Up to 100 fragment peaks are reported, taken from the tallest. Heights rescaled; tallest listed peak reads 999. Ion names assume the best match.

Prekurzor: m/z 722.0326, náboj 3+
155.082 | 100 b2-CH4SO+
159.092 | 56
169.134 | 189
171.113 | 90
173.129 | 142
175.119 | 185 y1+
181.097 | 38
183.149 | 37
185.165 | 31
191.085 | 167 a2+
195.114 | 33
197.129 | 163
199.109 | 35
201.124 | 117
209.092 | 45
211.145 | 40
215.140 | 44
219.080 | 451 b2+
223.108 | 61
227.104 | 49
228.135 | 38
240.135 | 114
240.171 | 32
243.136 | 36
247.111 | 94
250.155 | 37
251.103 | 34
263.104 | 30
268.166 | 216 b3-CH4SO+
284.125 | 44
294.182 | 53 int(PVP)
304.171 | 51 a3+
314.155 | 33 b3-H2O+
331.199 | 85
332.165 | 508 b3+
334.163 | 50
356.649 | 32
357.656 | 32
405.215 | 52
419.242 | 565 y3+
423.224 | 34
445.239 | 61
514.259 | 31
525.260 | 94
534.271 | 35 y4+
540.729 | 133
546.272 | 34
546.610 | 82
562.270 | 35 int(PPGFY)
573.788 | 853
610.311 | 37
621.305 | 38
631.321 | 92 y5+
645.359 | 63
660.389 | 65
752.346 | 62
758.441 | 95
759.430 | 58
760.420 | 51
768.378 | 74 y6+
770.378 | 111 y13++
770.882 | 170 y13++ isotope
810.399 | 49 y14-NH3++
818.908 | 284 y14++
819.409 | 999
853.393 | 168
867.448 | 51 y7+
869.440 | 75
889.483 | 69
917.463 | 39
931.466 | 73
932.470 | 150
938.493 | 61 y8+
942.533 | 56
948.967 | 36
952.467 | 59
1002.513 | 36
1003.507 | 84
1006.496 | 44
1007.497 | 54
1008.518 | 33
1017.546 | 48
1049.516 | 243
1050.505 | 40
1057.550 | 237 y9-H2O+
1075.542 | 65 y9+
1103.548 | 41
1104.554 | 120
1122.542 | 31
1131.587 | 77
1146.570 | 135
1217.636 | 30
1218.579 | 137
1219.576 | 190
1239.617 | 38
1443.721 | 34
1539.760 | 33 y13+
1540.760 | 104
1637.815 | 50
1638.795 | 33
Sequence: M[Oxidation]AIPVPPGFYHAVHPDPFR
Probability: 0.99
Competing matches: nothing close
Theoretical neutral mass: 2163.0724 Da
Mass error: +1.6 ppm
Intensity explained: 34%
Bonds covered: 12 of 18
Protein: Alanine--glyoxylate aminotransferase 2, mitochondrial (A0A8R1WNA8)
Residues: 188-206
Organism: Bombyx mori
Observed mass: 2163.076 Da
Residues whose order the peaks leave open: M1-A2, P4-V5, P7-Y10, P17-F18

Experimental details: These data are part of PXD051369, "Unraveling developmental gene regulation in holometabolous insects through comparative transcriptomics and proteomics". The sample was prepared from Bombyx mori. Digested with trypsin. Fragmentation was carried out by HCD, with Orbitrap Exploris 480 as the instrument.